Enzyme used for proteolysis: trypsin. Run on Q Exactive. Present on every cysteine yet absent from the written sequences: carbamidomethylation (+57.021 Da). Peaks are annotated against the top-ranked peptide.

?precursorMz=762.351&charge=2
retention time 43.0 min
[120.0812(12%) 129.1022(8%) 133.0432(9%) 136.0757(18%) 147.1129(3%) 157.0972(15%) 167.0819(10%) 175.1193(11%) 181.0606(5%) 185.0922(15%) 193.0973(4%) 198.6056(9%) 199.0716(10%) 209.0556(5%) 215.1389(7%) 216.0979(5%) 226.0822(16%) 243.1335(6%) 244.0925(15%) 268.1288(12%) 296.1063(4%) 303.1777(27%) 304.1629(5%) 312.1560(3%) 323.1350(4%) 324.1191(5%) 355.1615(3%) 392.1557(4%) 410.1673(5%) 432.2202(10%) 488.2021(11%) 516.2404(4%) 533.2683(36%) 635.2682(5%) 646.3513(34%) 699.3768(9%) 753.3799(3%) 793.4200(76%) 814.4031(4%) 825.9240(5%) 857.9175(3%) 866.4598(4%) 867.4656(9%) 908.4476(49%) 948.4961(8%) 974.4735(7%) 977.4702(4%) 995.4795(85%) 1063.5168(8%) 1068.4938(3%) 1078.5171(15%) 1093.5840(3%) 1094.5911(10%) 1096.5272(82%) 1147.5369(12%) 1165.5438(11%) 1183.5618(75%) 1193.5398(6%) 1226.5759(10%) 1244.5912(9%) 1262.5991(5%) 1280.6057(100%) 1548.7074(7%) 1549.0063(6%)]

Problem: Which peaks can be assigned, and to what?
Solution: 175.1193 y1+, 303.1777 y2+, 432.2202 y3+, 533.2683 y4+, 646.3513 y5+, 793.4200 y6+, 908.4476 y7+, 995.4795 y8+, 1096.5272 y9+, 1183.5618 y10+, 1280.6057 y11+, 244.0925 b2+, 516.2404 y4-NH3+, 977.4702 y8-H2O+, 1078.5171 y9-H2O+, 1165.5438 y10-H2O+, 1262.5991 y11-H2O+, 226.0822 b2-H2O+, 323.1350 b3-H2O+, 324.1191 b3-NH3+, 410.1673 b4-H2O+, 216.0979 a2+, 157.0972 internal PS-CO, 167.0819 internal PS-H2O, 185.0922 internal PS, 215.1389 internal LT, 488.2021 internal PSTSD, 635.2682 internal PSTSDF, 120.0812 F immonium

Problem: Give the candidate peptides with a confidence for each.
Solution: ENPSTSDFLTEQR
Est. probability: 99%